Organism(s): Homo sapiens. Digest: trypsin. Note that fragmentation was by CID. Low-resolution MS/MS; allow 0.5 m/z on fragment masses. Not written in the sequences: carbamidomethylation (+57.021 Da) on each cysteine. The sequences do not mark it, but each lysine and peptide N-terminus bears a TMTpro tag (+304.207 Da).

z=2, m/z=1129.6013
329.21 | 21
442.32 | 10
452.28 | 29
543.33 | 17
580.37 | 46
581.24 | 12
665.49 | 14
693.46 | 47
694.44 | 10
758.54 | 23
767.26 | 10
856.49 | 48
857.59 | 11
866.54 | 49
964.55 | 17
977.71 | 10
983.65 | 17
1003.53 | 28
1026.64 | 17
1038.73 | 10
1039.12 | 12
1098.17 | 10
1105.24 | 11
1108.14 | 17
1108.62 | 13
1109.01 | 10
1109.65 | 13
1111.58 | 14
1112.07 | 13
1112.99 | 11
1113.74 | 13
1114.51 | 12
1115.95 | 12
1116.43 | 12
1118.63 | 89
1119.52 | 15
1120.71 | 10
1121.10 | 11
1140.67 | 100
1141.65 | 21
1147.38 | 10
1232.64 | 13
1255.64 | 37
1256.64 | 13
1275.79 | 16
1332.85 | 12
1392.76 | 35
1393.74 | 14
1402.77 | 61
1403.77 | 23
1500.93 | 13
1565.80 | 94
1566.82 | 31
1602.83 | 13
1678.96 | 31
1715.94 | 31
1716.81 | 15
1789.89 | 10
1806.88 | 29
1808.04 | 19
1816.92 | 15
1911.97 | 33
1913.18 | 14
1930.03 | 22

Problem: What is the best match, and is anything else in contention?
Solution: FQIYFDNCPLLTIPGR
Reliability: confident

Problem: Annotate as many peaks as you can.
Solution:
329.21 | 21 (y3+)
442.32 | 10 (y4+)
452.28 | 29 (b1+)
543.33 | 17 (y5+)
580.37 | 46 (b2+)
581.24 | 12 (b2+ 13C)
665.49 | 14 (a3+)
693.46 | 47 (b3+)
694.44 | 10 (b3+ 13C)
758.54 | 23 (?)
767.26 | 10 (?)
856.49 | 48 (b4+)
857.59 | 11 (b4+ 13C)
866.54 | 49 (y8+)
964.55 | 17 (?)
977.71 | 10 (?)
983.65 | 17 (?)
1003.53 | 28 (b5+)
1026.64 | 17 (y9+)
1038.73 | 10 (?)
1039.12 | 12 (?)
1098.17 | 10 (?)
1105.24 | 11 (?)
1108.14 | 17 (?)
1108.62 | 13 (?)
1109.01 | 10 (?)
1109.65 | 13 (?)
1111.58 | 14 (?)
1112.07 | 13 (?)
1112.99 | 11 (?)
1113.74 | 13 (?)
1114.51 | 12 (?)
1115.95 | 12 (?)
1116.43 | 12 (?)
1118.63 | 89 (b6+)
1119.52 | 15 (b6+ 13C)
1120.71 | 10 (?)
1121.10 | 11 (?)
1140.67 | 100 (y10+)
1141.65 | 21 (y10+ 13C)
1147.38 | 10 (?)
1232.64 | 13 (b7+)
1255.64 | 37 (y11+)
1256.64 | 13 (y11+ 13C)
1275.79 | 16 (?)
1332.85 | 12 (?)
1392.76 | 35 (b8+)
1393.74 | 14 (b8+ 13C)
1402.77 | 61 (y12+)
1403.77 | 23 (y12+ 13C)
1500.93 | 13 (?)
1565.80 | 94 (y13+)
1566.82 | 31 (y13+ 13C)
1602.83 | 13 (b10+)
1678.96 | 31 (y14+)
1715.94 | 31 (b11+)
1716.81 | 15 (b11+ 13C)
1789.89 | 10 (y15-NH3+)
1806.88 | 29 (y15+)
1808.04 | 19 (y15+ 13C)
1816.92 | 15 (b12+)
1911.97 | 33 (b13-H2O+)
1913.18 | 14 (?)
1930.03 | 22 (b13+)

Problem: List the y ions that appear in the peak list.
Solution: y3, y4, y5, y8, y9, y10, y11, y12, y13, y14 and y15.

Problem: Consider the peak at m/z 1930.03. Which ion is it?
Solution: m/z 1930.03 is labelled b13+, which refers to the first 13 residues (FQIYFDNCPLLTI), charge 1+.

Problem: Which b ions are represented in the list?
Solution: b1, b2, b3, b4, b5, b6, b7, b8, b10, b11, b12 and b13.